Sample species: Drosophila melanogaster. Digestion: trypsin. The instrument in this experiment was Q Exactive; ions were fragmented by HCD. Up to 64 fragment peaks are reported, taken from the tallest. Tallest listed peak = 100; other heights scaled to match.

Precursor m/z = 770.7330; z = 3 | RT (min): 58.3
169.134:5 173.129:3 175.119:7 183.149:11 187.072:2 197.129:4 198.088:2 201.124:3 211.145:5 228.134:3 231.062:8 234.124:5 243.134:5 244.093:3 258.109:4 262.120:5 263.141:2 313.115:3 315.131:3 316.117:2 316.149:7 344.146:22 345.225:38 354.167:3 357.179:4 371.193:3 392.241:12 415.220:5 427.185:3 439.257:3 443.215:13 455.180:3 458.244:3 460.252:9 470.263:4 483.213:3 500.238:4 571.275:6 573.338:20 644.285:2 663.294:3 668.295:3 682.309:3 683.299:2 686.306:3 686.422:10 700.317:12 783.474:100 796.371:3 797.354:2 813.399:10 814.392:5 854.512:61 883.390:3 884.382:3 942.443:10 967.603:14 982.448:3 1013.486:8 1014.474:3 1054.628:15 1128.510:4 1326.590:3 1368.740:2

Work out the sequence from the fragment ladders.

Converting the precursor at m/z 770.7330 (3+) to neutral mass gives 2309.177 Da.

y ladder, read from the C-terminal end, beginning with water plus a proton (19.018):
y1 175.119: +156.101 = R
y3 345.225: +170.106 = a gap, perhaps A + V, or G + L/I
y4 460.252: +115.027 = D
y5 573.338: +113.086 = L/I
y6 686.422: +113.084 = L/I
y7 783.474: +97.052 = P
y8 854.512: +71.038 = A
y9 967.603: +113.091 = L/I
y10 1054.628: +87.025 = S
y? 1368.740: +314.112 = an open gap
Between the last y ion and the whole peptide (MH+): 941.44 = an open gap

In the b series, reading runs from the N-terminus and begins at a proton (1.007):
b2 231.062: +230.055 = tentatively D + D
b3 344.146: +113.084 = L/I
b4 443.215: +99.069 = V
b5 571.275: +128.060 = Q
b6 700.317: +129.042 = E
b7 813.399: +113.082 = L/I
b8 942.443: +129.044 = E
b9 1013.486: +71.043 = A
b10 1128.510: +115.024 = D

b 1128.510 plus y 1054.628 differs from the neutral mass plus two protons by 128.05 = Q

These singly charged ions give only part of the sequence: <gap 230.055>LVQELEADQSLAPLLD<gap 170.106>R. Each L may be isoleucine.

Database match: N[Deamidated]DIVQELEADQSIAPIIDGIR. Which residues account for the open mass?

230.055 Da is N[Deamidated]D, whose residues add up to 230.054.
170.106 Da is GI, whose residues add up to 170.106.
Peptide mass: 2309.175 Da (calculated).

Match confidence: 0.98
Peak annotations: 783.474 (y7), 854.512 (y8), 345.225 (y3), 344.146 (b3), 573.338 (y5), 1054.628 (y10), 967.603 (y9), 443.215 (b4), 392.241 (y7++), 700.317 (b6), 183.149 (int. PI-CO), 813.399 (b7), 942.443 (b8), 686.422 (y6), 460.252 (y4), 231.062 (b2), 1013.486 (b9), 316.149 (a3), 175.119 (y1), 571.275 (b5), 211.145 (int. PI), 415.220 (a4), 243.134 (int. EL), 357.179 (int. VQE), 470.263 (int. IVQE), 258.109 (int. QE), 1128.510 (b10), 500.238 (int. QELE), 228.134 (int. VQ), 371.193 (int. QEL), 315.131 (int. ADQ), 244.093 (int. DQ), 796.371 (b7-NH3), 682.309 (b6-H2O), 173.129 (int. SI-CO), 201.124 (int. SI), 439.257 (int. PIID), 1368.740 (y13), 316.117 (int. EAD), 187.072 (int. AD)